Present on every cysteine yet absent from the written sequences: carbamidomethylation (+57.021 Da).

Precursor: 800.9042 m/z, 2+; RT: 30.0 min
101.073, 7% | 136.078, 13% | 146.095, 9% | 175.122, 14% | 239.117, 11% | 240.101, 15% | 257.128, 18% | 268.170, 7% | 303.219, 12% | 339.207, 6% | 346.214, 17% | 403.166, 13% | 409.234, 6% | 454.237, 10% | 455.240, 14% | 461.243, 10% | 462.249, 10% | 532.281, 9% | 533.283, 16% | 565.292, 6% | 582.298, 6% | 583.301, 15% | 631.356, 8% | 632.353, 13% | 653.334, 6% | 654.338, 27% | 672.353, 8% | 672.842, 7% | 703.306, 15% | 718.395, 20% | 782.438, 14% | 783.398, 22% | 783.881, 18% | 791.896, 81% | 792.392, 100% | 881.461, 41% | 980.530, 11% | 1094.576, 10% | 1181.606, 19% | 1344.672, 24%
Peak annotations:
a1	101.073
imm(Y)	136.078
y1	175.122
b2-H2O	239.117
b2-NH3	240.101
b2	257.128
y2	303.219
b3-NH3	403.166
y10-H2O^2	582.298
y5	631.356
y11^2	672.842
y6	718.395
precursor-H2O^2	791.896
precursor-NH3^2	792.392
y7	881.461
y8	980.530
y9	1094.576
y10	1181.606
y11	1344.672
Peptide matches:
1) QQYSNVYSQAEKR (near certain, 99%)
Modified residues: none | Chemical formula: C68H105N21O24 | Calculated monoisotopic mass: 1599.7641 Da | Error: +18.6 ppm | Share of listed intensity explained: 63% | Backbone bonds with an ion: 9 of 12 | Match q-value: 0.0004 | Protein's organism: Carnobacterium divergens | Precursor neutral mass: 1599.794 Da | Order not fixed by the main ion series: Q9-E11

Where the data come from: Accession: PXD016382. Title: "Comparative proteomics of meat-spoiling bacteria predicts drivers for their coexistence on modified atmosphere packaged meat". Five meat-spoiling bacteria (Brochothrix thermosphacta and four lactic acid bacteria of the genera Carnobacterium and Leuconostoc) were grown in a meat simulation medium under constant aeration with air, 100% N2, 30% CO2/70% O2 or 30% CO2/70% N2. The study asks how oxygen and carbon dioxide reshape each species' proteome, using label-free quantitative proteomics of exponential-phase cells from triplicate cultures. Sample details: material: bacterial cells; medium: meat simulation medium; time: exponential growth phase. Proteins were subjected to digestion with trypsin. Spectra were recorded on Q Exactive HF-X using HCD fragmentation.